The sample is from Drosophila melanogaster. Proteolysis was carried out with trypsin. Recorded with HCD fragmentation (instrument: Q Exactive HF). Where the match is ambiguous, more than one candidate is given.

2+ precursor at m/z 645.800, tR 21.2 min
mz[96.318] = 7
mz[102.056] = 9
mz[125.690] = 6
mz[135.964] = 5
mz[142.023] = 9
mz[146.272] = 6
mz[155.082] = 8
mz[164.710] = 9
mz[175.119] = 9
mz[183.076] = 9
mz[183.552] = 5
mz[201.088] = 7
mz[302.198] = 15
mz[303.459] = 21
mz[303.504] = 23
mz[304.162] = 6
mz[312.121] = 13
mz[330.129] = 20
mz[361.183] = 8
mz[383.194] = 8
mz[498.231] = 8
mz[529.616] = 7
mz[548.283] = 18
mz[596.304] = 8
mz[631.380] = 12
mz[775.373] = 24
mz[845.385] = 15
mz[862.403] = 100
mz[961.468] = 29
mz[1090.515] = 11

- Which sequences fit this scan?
  EAEVSQSQQER - 0.99

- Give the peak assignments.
  m/z 102.056: a1
m/z 175.119: y1
m/z 183.076: b2-H2O
m/z 201.088: b2
m/z 304.162: y2
m/z 312.121: b3-H2O
m/z 330.129: b3
m/z 775.373: y6
m/z 845.385: y7-NH3
m/z 862.403: y7
m/z 961.468: y8
m/z 1090.515: y9

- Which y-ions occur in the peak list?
  y1, y2, y6, y7, y8 and y9.

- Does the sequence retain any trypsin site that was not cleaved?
  It has none.

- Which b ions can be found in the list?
  b2 and b3.